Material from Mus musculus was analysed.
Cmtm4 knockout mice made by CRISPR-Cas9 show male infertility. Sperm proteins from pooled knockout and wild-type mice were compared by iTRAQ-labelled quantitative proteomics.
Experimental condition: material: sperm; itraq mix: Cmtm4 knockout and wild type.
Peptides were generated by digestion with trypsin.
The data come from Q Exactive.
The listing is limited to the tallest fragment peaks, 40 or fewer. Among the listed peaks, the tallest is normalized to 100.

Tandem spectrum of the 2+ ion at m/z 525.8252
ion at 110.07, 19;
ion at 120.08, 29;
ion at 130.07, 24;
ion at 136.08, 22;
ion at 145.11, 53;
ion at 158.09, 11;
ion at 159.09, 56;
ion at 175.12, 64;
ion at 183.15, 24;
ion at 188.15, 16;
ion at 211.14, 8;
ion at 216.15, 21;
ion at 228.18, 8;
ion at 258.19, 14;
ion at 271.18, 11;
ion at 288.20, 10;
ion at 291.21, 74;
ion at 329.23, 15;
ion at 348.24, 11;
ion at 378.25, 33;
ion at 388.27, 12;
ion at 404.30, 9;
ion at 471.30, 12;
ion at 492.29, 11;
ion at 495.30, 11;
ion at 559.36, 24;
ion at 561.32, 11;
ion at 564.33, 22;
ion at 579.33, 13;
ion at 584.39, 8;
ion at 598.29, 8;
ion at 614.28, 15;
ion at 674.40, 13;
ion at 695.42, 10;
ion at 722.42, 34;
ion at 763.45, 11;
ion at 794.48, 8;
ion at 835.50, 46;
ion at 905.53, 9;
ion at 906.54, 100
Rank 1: [iTRAQ4plex]-ALYSLALR, high
PTMs: an iTRAQ 4-plex tag on the N-terminus
Theoretical neutral mass: 1049.6355 Da
Mass error: +0.3 ppm
Cleavages seen: 6 of 7
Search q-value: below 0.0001
Species: Mus musculus
Stretches of unproven order: L5-A6
Peaks accounted for: y1 (175.12); tag ion (145.11); y7 (835.50); y6 (722.42); y5 (559.36); Y immonium (136.08); b1 (216.15); a1 (188.15); b2 (329.23); b4 (579.33); b5-18 (674.40); y2-17 (271.18); y1-17 (158.09); b3 (492.29); b6 (763.45); b4-18 (561.32); y2 (288.20)